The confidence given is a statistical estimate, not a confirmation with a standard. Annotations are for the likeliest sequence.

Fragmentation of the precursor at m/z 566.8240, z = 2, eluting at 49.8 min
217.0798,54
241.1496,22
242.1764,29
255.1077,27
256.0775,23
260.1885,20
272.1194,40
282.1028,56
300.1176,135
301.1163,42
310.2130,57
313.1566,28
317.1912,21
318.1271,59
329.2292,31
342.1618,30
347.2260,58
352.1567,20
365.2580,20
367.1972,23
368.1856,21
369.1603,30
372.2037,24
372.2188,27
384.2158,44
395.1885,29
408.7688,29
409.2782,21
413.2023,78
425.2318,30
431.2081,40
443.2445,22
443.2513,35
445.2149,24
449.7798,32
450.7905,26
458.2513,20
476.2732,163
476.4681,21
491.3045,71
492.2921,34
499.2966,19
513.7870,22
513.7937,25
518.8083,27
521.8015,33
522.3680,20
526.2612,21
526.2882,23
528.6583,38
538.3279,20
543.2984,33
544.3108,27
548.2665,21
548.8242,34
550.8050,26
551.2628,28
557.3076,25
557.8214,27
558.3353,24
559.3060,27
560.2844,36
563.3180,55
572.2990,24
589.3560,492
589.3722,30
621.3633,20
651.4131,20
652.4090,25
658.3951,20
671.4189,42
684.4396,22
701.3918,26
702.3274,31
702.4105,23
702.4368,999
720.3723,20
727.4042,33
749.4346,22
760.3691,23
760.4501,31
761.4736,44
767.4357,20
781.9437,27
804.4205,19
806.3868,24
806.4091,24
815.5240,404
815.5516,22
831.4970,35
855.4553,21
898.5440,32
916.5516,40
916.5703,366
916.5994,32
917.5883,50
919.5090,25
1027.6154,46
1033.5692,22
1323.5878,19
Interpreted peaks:
347.2260	y3 +SLK
476.2732	y4 +E
589.3560	y5 +I
702.4368	y6 +L
815.5240	y7 +L
916.5703	y8 +T
217.0798	b2 +DT
318.1271	b3 +T
431.2081	b4 +L
684.4396	y6-H2O
898.5440	y8-H2O
449.7798	y8-H2O^2
300.1176	b3-H2O
413.2023	b4-H2O
526.2882	b5-H2O
855.4553	b8-H2O
557.8214	precursor-H2O^2
443.2513	int. LIES
Leading candidate: DTTLLIESLK
Conf.: 0.99
Chemical formula: C50H89N11O18
Theoretical neutral mass: 1131.6387 Da
Bond coverage: 6 of 9
Precursor neutral mass: 1131.633 Da

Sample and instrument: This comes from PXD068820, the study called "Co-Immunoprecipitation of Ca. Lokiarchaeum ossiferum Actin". Sample species: Candidatus Lokiarchaeum ossiferum. Recorded for this sample: material: formaldehyde-crosslinked cell lysate; treatment: anti-Lokiactin antibody pull-down; extract: immunoprecipitation, on-bead digest. Protease: trypsin. MS used: timsTOF HT.